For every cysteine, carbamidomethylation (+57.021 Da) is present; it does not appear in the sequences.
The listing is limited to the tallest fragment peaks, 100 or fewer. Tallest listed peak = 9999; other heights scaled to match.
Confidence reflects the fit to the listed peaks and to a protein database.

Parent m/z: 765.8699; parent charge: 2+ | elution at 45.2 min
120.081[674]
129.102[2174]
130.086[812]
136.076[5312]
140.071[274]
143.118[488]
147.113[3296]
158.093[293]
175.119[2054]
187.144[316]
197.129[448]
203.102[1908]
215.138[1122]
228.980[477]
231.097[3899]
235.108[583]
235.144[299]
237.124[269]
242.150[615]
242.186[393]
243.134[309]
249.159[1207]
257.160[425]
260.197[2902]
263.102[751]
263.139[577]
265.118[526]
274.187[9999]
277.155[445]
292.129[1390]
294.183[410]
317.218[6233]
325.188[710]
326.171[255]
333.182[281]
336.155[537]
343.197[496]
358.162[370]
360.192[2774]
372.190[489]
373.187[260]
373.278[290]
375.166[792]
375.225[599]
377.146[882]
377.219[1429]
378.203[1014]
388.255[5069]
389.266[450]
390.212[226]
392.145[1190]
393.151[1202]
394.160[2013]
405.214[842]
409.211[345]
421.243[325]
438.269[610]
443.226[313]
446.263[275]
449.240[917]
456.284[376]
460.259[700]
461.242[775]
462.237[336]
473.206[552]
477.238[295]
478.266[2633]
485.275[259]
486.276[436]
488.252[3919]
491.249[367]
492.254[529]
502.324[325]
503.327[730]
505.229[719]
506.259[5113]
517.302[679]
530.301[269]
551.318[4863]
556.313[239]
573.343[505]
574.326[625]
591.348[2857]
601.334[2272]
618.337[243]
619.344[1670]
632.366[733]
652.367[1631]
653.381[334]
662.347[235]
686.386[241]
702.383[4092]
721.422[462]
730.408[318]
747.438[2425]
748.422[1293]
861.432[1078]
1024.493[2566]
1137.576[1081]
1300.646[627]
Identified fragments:
- y1 +K, 147.11
- y2 +I, 260.20
- y3 +D, 375.23
- y6 +GTV, 632.37
- y8 +ND, 861.43
- y9 +Y, 1024.49
- y10 +I, 1137.58
- y11 +Y, 1300.65
- b2 +TE, 231.10
- b3 +Y, 394.16
- y1-H2O, 129.10
- y1-NH3, 130.09
- y2-H2O, 242.19
- y4-H2O, 456.28
- a2, 203.10
- immonium Y, 136.08
Candidate: TEYIYNDGTVDIK (99%)
Precursor mass error: +0.2 ppm; Share of listed intensity explained: 24%; Cleavages seen: 8 of 12; Precursor neutral mass: 1529.725 Da

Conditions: Experimental condition: organism: Metallosphaera javensis; material: whole cells; treatment: none (host monoculture). The peptides come from proteins digested with trypsin. Fragmentation was carried out by HCD, with Orbitrap Exploris 480 as the instrument.